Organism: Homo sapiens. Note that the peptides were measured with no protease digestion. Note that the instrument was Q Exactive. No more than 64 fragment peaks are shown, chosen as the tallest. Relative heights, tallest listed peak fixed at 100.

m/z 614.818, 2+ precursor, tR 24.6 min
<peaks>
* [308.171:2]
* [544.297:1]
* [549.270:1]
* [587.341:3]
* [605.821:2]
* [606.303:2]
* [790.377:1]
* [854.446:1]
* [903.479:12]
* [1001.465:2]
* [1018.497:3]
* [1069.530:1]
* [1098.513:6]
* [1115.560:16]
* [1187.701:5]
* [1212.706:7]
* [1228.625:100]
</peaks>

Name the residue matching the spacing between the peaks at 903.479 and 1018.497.
Observed 115.018, residue mass 115.027, matched to aspartate (D).

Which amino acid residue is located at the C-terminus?
It is leucine or isoleucine (L/I).

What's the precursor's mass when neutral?
Taking the proton mass 1.00728 off the m/z and then multiplying by 2 gives 1227.621 Da.

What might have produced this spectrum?
IPDSRRENEL - near certain

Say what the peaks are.
y9 at 1115.560; y7 at 903.479; y9-NH3 at 1098.513; y8 at 1018.497; precursor-NH3++ at 606.303; y8-NH3 at 1001.465; precursor-H2O++ at 605.821; b9++ at 549.270; b7 at 854.446

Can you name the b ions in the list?
b7 and b9.